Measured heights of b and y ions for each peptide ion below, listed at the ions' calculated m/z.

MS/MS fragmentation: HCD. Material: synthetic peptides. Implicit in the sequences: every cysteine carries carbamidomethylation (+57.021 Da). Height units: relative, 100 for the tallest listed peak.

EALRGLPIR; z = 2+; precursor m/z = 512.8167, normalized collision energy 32
175.1190	100	y1
201.0870	11	b2
320.6925	6	b6++
369.2189	11	b7++
385.2558	33	y3
448.2954	50	y8++
470.2722	11	b4
498.3398	6	y4
555.3613	56	y5
640.3777	44	b6
850.5145	39	b8

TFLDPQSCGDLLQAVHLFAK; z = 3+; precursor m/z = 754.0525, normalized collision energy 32
147.1128	16	y1
183.1128	4	y3++
218.1499	10	y2
249.1234	100	b2
362.2074	8	b3
365.2183	14	y3
477.2344	12	b4
478.3024	10	y4
615.3613	25	y5
779.9059	11	y14++
785.4669	24	y7
892.4616	86	y16++
913.5254	18	y8
949.9751	13	y17++
1006.5172	12	y18++
1026.6095	5	y9
1139.6935	10	y10
1254.7205	6	y11
1311.7419	9	y12
1558.8046	9	y14

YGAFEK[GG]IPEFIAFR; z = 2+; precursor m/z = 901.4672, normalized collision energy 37
175.1190	9	y1
221.0921	21	b2
292.1292	17	b3
322.1874	3	y2
393.2245	6	y3
439.1976	1	b4
506.3085	3	y4
568.2402	2	b5
653.3770	13	y5
705.3586	2	b11++
782.4196	4	y6
810.3781	4	b6
879.4723	100	y7
992.5564	26	y8
1234.6942	14	y9
1363.7368	9	y10
1510.8053	3	y11

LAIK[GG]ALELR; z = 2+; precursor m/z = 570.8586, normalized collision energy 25
175.1190	8	y1
185.1284	16	b2
288.2030	21	y2
298.2125	6	b3
417.2456	18	y3
422.2560	14	y6++
427.2607	4	b7++
478.7980	100	y7++
514.3166	26	y8++
530.3297	17	y4
540.3504	19	b4
601.3668	50	y5
611.3875	9	b5
724.4716	12	b6
843.5047	44	y6
853.5142	11	b7
956.5887	24	y7
966.5983	7	b8
1027.6259	5	y8

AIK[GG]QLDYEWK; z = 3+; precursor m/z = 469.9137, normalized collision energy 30
147.1128	29	y1
185.1284	36	b2
278.1661	10	b4++
313.1526	7	y4++
333.1921	100	y2
427.2664	25	b3
462.2347	21	y3
555.3250	25	b4
612.3064	28	y8++
625.2980	88	y4
740.3250	86	y5
783.4359	6	b6
853.4091	45	y6
981.4677	14	y7

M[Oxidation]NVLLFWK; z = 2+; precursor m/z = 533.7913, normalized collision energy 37
147.1128	41	y1
262.0856	56	b2
333.1921	100	y2
361.1540	54	b3
474.2381	8	b4
480.2605	65	y3
587.3221	3	b5
593.3446	45	y4
706.4286	51	y5
805.4971	16	y6
919.5400	6	y7

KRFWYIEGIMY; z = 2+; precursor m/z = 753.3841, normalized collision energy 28
182.0812	26	y1
285.2033	3	b2
313.1216	86	y2
447.7529	4	b6++
483.2272	3	y4
512.2742	4	b7++
540.7849	52	b8++
597.3269	89	b9++
612.2698	3	y5
618.3511	8	b4
662.8472	41	b10++
725.3538	4	y6
781.4144	10	b5
894.4985	22	b6
1023.5411	31	b7
1080.5625	46	b8
1193.6466	100	b9
1324.6871	16	b10

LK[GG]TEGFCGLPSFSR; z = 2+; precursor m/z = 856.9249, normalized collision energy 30
175.1190	6	y1
262.1510	7	y2
356.2292	26	b2
409.2194	4	y3
457.2769	15	b3
496.2514	7	y4
586.3195	6	b4
593.3042	91	y5
643.3409	3	b5
706.3882	5	y6
763.4097	26	y7
790.4094	7	b6
800.3828	19	y13++
923.4404	38	y8
950.4400	5	b7
1007.4615	5	b8
1070.5088	14	y9
1120.5455	16	b9
1127.5303	45	y10
1256.5729	33	y11
1357.6205	100	y12

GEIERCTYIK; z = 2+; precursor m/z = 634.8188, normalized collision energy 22
147.1128	64	y1
260.1969	38	y2
300.1554	4	b3
420.7234	9	y6++
423.2602	5	y3
423.6924	5	b7++
505.2240	33	b8++
541.7868	67	y8++
561.7661	18	b9++
585.2991	6	b5
684.3385	6	y5
840.4396	13	y6
846.3774	20	b7
1009.4407	77	b8
1122.5248	100	b9